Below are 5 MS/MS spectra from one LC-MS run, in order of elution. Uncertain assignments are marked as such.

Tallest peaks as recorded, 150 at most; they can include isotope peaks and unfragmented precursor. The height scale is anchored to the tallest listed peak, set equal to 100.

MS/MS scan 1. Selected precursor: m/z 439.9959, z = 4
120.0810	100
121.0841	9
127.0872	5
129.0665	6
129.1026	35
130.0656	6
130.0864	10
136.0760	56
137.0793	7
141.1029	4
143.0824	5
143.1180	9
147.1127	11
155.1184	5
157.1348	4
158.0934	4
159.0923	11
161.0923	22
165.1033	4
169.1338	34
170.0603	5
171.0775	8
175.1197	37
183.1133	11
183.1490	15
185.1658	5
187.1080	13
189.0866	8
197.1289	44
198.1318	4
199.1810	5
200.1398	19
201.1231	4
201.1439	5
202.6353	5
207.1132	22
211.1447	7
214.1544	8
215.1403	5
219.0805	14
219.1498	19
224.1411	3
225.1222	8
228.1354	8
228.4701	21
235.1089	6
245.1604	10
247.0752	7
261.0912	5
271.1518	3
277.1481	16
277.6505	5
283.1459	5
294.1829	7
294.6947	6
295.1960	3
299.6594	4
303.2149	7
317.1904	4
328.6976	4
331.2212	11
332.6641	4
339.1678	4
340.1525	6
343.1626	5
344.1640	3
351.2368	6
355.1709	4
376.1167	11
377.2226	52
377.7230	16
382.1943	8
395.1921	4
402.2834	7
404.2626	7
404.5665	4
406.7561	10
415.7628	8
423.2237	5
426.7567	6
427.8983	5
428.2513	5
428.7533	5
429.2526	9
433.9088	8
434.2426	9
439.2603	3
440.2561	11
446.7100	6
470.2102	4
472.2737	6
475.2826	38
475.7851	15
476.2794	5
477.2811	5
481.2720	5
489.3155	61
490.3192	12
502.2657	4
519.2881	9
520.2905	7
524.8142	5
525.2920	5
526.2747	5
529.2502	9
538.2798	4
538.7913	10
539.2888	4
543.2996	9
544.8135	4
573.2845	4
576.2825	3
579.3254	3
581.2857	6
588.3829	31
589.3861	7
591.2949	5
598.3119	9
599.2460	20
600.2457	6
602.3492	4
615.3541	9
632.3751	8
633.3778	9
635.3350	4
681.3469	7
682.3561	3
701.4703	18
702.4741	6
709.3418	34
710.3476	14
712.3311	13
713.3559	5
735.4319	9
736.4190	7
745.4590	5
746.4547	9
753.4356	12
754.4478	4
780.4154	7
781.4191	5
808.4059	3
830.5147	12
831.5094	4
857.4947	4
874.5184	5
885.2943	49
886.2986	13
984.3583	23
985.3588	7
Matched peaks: y(1) at 175.1197, y(2) at 331.2212, y(4) at 543.2996, y(5)++ at 328.6976, y(6) at 753.4356, y(6)++ at 377.2226, y(7)++ at 426.7567, y(8)++ at 475.2826, y(8)+++ at 317.1904, y(9)++ at 524.8142, b(3) at 271.1518, b(5) at 581.2857, b(6) at 709.3418, b(6)++ at 355.1709, b(7) at 808.4059, y(1)-NH3 at 158.0934, y(4)-H2O at 525.2920, y(4)-NH3 at 526.2747, y(6)-H2O at 735.4319, y(6)-NH3 at 736.4190, a(6) at 681.3469, a(7) at 780.4154, int(PVP) at 294.1829, int(PLPD) at 423.2237, int(PLPDR) at 579.3254, immonium F at 120.0810, immonium Y at 136.0760, immonium F 13C at 121.0841, immonium Y 13C at 137.0793, y(6)++ 13C at 377.7230, y(8)++ 13C at 475.7851, a(6) 13C at 682.3561, b(6) 13C at 710.3476, a(7) 13C at 781.4191
Best match: GGRFYQVPVPLPDRR, probability 99%
Chemical formula: C80H125N25O20; Calculated monoisotopic mass: 1755.9533 Da; Intensity explained: 32%

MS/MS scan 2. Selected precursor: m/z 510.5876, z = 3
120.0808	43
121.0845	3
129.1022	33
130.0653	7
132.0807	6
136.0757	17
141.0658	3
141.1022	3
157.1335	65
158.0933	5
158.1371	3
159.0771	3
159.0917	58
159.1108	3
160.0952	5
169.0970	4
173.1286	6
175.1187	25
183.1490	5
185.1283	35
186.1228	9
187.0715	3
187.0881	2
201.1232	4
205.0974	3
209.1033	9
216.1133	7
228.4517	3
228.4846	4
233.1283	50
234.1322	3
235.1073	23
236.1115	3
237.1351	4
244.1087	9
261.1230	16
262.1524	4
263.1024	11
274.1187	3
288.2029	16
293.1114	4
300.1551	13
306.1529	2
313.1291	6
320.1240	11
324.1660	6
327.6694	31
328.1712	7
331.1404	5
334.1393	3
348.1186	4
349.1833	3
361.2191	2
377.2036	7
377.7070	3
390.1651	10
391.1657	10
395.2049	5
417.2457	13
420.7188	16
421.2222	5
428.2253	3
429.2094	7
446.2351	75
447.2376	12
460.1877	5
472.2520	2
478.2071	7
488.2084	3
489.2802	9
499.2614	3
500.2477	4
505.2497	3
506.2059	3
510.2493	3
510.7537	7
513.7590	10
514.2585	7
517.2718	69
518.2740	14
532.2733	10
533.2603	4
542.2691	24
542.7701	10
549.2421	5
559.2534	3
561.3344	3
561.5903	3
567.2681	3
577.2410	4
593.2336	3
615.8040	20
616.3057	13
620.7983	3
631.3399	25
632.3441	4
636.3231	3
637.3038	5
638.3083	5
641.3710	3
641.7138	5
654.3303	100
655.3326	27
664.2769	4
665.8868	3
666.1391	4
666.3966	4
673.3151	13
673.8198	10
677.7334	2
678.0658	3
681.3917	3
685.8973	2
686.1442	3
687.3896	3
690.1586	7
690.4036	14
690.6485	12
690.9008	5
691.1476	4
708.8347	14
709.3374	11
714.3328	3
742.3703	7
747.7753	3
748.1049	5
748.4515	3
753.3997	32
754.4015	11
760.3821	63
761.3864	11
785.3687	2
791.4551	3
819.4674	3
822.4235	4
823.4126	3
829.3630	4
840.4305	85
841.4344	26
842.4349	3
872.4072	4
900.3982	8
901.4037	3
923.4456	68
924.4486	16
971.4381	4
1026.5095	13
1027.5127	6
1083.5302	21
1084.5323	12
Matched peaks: y(1) at 175.1187, y(2) at 262.1524, y(3) at 349.1833, y(4) at 446.2351, y(5) at 517.2718, y(6) at 654.3303, y(6)++ at 327.6694, y(7) at 753.3997, y(7)++ at 377.2036, y(8) at 840.4305, y(8)++ at 420.7188, y(9) at 1026.5095, y(9)++ at 513.7590, y(10) at 1083.5302, y(10)++ at 542.2691, y(11)++ at 615.8040, y(12)++ at 673.3151, y(13)++ at 708.8347, b(2) at 185.1283, b(3) at 300.1551, y(1)-NH3 at 158.0933, y(4)-H2O at 428.2253, y(5)-H2O at 499.2614, y(5)-NH3 at 500.2477, y(6)-H2O at 636.3231, y(6)-NH3 at 637.3038, y(8)-H2O at 822.4235, y(9)-NH3++ at 505.2497, y(10)-H2O++ at 533.2603, b(4)-H2O at 429.2094, a(2) at 157.1335, int(AP-CO) at 141.1022, int(AD-CO) at 159.0771, int(AP) at 169.0970, int(AD) at 187.0715, int(FG) at 205.0974, int(HA) at 209.1033, int(GW-CO) at 216.1133, int(DF-CO) at 235.1073, int(VH) at 237.1351, int(GW) at 244.1087, int(DF) at 263.1024, int(WS) at 274.1187, int(HAP) at 306.1529, int(GWS-H2O) at 313.1291, int(DFG) at 320.1240, int(SVH) at 324.1660, int(GWS) at 331.1404, int(ADF) at 334.1393, int(SVHA) at 395.2049, int(FGWS) at 478.2071, int(DFGW) at 506.2059, immonium F at 120.0808, immonium W at 159.0917, immonium F 13C at 121.0845, a(2) 13C at 158.1371, immonium W 13C at 160.0952, int(DF-CO) 13C at 236.1115, y(6)++ 13C at 328.1712, y(7)++ 13C at 377.7070, y(8)++ 13C at 421.2222, y(4) 13C at 447.2376, y(9)++ 13C at 514.2585, y(5) 13C at 518.2740, y(10)++ 13C at 542.7701, y(11)++ 13C at 616.3057, y(6) 13C at 655.3326, y(12)++ 13C at 673.8198, y(13)++ 13C at 709.3374, y(7) 13C at 754.4015, y(8) 13C at 841.4344, y(8) 13C2 at 842.4349, y(9) 13C at 1027.5127, y(10) 13C at 1084.5323
Best match: IADFGWSVHAPSSR, probability 99%
Chemical formula: C69H100N20O20; Calculated monoisotopic mass: 1528.7423 Da; Intensity explained: 65%

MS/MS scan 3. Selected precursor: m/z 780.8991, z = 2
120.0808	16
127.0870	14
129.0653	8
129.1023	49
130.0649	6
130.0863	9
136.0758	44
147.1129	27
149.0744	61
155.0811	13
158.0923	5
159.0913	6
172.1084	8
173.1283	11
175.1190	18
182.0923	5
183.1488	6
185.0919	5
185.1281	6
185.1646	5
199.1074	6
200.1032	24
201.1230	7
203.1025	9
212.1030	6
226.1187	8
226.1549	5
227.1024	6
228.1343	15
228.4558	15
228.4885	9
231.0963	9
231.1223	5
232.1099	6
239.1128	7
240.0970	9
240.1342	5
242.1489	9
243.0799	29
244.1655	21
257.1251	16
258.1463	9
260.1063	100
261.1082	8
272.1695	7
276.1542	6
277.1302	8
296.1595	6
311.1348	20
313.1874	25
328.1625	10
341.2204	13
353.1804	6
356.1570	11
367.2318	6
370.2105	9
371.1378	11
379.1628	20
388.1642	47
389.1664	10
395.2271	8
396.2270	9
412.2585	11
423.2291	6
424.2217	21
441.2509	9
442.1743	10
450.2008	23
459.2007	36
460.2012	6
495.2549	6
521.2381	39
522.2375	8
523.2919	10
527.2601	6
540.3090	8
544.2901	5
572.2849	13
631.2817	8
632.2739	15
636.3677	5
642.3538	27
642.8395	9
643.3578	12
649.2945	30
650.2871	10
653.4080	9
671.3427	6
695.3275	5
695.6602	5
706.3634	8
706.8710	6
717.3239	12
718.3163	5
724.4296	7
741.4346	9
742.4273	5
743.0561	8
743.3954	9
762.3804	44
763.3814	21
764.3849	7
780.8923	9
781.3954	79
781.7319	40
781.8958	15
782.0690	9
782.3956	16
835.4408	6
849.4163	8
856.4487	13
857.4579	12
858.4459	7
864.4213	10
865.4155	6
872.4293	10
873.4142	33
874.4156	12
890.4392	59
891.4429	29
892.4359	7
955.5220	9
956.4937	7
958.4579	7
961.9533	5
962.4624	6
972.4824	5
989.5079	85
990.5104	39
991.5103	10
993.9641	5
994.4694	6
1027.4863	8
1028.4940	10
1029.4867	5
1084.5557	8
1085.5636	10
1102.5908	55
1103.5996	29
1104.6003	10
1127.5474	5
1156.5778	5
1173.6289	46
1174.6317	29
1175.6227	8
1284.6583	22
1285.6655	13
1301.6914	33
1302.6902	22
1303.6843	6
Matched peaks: y(1) at 147.1129, y(2) at 276.1542, y(3) at 379.1628, y(4) at 450.2008, y(5) at 521.2381, y(6) at 649.2945, y(7) at 762.3804, y(8) at 890.4392, y(9) at 989.5079, y(9)++ at 495.2549, y(10) at 1102.5908, y(11) at 1173.6289, y(12) at 1301.6914, b(2) at 260.1063, b(3) at 388.1642, b(4) at 459.2007, b(5) at 572.2849, y(1)-H2O at 129.1023, y(1)-NH3 at 130.0863, y(2)-H2O at 258.1463, y(6)-H2O at 631.2817, y(6)-NH3 at 632.2739, y(8)-H2O at 872.4293, y(8)-NH3 at 873.4142, y(9)-NH3 at 972.4824, y(10)-NH3 at 1085.5636, y(12)-NH3 at 1284.6583, y(12)-NH3++ at 642.8395, b(2)-NH3 at 243.0799, b(3)-NH3 at 371.1378, b(4)-NH3 at 442.1743, a(2) at 232.1099, a(5) at 544.2901, precursor++ at 780.8923, int(QA-CO) at 172.1084, int(AL) at 185.1281, int(QA) at 200.1032, int(VQ) at 228.1343, int(QL) at 242.1489, int(QQ) at 257.1251, int(QAL) at 313.1874, int(QQA) at 328.1625, int(LVQ) at 341.2204, int(QLQ) at 370.2105, b(2) 13C at 261.1082, b(3) 13C at 389.1664, b(4) 13C at 460.2012, y(5) 13C at 522.2375, y(7) 13C at 763.3814, y(7) 13C2 at 764.3849, y(8)-NH3 13C at 874.4156, y(8) 13C at 891.4429, y(9) 13C at 990.5104, y(9) 13C2 at 991.5103, y(10) 13C at 1103.5996, y(10) 13C2 at 1104.6003, y(11) 13C at 1174.6317, y(12)-NH3 13C at 1285.6655, y(12) 13C at 1302.6902, y(12) 13C2 at 1303.6843
Best match: MQQALVQLQAACEK, probability 99%
Chemical formula: C65H113N19O21S2; Calculated monoisotopic mass: 1559.7800 Da; Intensity explained: 57%

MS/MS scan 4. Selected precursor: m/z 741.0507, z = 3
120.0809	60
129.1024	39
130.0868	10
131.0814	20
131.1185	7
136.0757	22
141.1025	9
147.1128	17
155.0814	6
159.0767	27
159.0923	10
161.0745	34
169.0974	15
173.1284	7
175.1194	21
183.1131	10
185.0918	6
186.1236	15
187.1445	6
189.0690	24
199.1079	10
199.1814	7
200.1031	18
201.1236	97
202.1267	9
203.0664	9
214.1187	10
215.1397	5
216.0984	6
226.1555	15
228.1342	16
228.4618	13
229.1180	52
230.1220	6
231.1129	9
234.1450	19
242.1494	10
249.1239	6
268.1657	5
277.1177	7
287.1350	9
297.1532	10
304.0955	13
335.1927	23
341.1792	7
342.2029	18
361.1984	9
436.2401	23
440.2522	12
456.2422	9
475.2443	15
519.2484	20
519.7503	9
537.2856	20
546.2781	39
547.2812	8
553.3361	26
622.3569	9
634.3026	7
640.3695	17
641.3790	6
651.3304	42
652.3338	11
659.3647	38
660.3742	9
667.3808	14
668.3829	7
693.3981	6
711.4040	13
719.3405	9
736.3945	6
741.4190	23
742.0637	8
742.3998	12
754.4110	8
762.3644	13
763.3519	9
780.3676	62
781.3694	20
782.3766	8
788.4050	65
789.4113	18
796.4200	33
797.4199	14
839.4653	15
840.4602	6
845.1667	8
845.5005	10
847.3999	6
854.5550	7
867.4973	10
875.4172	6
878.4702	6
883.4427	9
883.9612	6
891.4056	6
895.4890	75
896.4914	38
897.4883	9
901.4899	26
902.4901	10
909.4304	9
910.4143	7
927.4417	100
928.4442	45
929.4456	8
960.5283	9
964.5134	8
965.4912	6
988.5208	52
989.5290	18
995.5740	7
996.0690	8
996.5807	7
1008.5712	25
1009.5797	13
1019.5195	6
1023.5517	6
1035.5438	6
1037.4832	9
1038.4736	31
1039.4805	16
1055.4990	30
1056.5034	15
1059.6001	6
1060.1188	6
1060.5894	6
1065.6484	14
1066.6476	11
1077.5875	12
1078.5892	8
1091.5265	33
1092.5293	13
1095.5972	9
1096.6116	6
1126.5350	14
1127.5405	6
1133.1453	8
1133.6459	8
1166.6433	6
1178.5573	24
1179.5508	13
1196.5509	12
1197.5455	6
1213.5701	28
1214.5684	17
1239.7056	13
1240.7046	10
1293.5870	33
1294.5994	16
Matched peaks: y(1) at 147.1128, y(2) at 234.1450, y(3) at 335.1927, y(4) at 436.2401, y(5) at 537.2856, y(6) at 651.3304, y(7) at 780.3676, y(8) at 927.4417, y(9) at 1055.4990, y(10) at 1126.5350, y(11) at 1213.5701, b(2) at 229.1180, b(3) at 342.2029, b(4) at 456.2422, b(7) at 796.4200, b(8) at 895.4890, b(9) at 1008.5712, b(10) at 1095.5972, b(11) at 1166.6433, y(1)-H2O at 129.1024, y(1)-NH3 at 130.0868, y(3)-H2O++ at 159.0923, y(6)-NH3 at 634.3026, y(7)-H2O at 762.3644, y(7)-NH3 at 763.3519, y(8)-H2O at 909.4304, y(8)-NH3 at 910.4143, y(9)-H2O at 1037.4832, y(9)-NH3 at 1038.4736, y(9)-H2O++ at 519.2484, y(11)-NH3 at 1196.5509, b(10)-H2O at 1077.5875, a(2) at 201.1236, a(8) at 867.4973, int(SA-CO) at 131.0814, int(SA) at 159.0767, int(AQ) at 200.1031, int(NT) at 216.0984, int(PK) at 226.1555, int(LN) at 228.1342, int(FE-CO) at 249.1239, int(FE) at 277.1177, int(SAQ) at 287.1350, int(PKD) at 341.1792, int(PKDV) at 440.2522, int(PKDVI) at 553.3361, int(PKDVIS) at 640.3695, immonium F at 120.0809, a(2) 13C at 202.1267, b(2) 13C at 230.1220, y(9)-H2O++ 13C at 519.7503, y(6) 13C at 652.3338, y(7) 13C at 781.3694, y(7) 13C2 at 782.3766, b(7) 13C at 797.4199, b(8) 13C at 896.4914, b(8) 13C2 at 897.4883, y(8) 13C at 928.4442, y(8) 13C2 at 929.4456, b(9) 13C at 1009.5797, y(9)-NH3 13C at 1039.4805, y(9) 13C at 1056.5034, b(10)-H2O 13C at 1078.5892, y(10) 13C at 1127.5405, y(11)-NH3 13C at 1197.5455, y(11) 13C at 1214.5684
Best match: DILNPKDVISAQFENTTTSK, probability 99%
Chemical formula: C96H157N25O35; Calculated monoisotopic mass: 2220.1274 Da; Intensity explained: 57%
Likely interfering peptide: GMDSCSLEIANWR, 2+, precursor 741.33. Ions: y(1) at 175.1194, b(2) at 189.0690, b(3) at 304.0955, y(2) at 361.1984, y(3) at 475.2443, y(4) at 546.2781, y(5) at 659.3647, y(6) at 788.4050, y(7) at 901.4899, y(8) at 988.5208, y(9) at 1091.5265, y(10) at 1178.5573, y(11) at 1293.5870

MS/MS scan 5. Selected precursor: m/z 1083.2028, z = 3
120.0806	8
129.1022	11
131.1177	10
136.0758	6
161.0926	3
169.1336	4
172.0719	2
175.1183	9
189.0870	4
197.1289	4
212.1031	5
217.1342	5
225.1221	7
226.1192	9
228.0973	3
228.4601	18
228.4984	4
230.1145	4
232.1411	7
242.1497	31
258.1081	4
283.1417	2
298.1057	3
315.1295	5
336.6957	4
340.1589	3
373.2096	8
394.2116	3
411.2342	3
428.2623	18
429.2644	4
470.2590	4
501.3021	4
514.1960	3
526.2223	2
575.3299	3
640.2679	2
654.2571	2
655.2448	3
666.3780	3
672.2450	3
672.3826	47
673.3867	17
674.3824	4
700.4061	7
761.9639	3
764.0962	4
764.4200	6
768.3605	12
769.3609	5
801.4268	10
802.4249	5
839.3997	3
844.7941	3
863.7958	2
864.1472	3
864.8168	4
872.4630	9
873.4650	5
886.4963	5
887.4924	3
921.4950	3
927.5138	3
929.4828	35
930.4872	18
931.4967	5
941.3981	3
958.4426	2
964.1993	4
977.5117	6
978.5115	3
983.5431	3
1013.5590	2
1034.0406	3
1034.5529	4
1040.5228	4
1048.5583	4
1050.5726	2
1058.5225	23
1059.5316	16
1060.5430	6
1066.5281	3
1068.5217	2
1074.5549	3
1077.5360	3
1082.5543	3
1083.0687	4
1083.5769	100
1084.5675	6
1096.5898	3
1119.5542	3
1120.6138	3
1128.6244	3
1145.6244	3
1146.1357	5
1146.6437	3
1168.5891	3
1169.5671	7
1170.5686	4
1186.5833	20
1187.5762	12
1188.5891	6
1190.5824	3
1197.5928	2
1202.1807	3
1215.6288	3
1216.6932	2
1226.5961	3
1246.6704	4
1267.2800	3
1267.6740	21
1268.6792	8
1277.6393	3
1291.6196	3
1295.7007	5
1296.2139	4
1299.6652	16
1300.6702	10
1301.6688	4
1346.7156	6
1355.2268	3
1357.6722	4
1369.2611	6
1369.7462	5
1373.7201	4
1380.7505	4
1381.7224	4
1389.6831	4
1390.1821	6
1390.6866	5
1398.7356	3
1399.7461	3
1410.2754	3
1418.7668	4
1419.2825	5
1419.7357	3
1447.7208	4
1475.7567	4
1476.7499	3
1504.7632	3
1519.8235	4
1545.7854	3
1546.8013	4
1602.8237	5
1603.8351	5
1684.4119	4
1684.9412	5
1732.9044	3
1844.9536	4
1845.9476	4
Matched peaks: y(3) at 373.2096, y(4) at 501.3021, y(6) at 700.4061, y(8) at 886.4963, y(10) at 1128.6244, y(12) at 1346.7156, y(13) at 1475.7567, y(14) at 1546.8013, y(21)++ at 1190.5824, y(23)++ at 1291.6196, y(25)++ at 1389.6831, b(2) at 242.1497, b(4) at 470.2590, b(6) at 666.3780, y(1)-H2O at 129.1022, y(19)-H2O++ at 1066.5281, y(25)-CH4SO++ at 1357.6722, b(2)-NH3 at 225.1221, precursor-NH3+++ at 1077.5360, y(8) 13C at 887.4924, y(25)++ 13C at 1390.1821, y(25)++ 13C2 at 1390.6866, y(13) 13C at 1476.7499
Best match: LQIDPVMAETLQM(+15.99)SQAEMSELSVAQKPEK, probability 60%; LQIDPVM(+15.99)AETLQMSQAEMSELSVAQKPEK, probability 30%

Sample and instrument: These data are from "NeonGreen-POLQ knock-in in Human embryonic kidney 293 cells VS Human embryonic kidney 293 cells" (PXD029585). Source organism: Homo sapiens. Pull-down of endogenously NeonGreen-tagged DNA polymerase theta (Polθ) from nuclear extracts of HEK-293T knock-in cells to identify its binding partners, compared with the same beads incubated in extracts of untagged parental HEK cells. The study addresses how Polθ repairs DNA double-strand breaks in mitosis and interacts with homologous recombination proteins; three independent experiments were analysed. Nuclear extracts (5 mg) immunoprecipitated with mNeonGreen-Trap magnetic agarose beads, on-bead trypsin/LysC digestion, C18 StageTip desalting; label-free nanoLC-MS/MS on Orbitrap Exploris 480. Recorded for this sample: strain: HEK-293T; material: nuclear extract; extract: mNeonGreen-Trap immunoprecipitation. Digestion: trypsin. How were the spectra acquired? On Orbitrap Exploris 480, using HCD.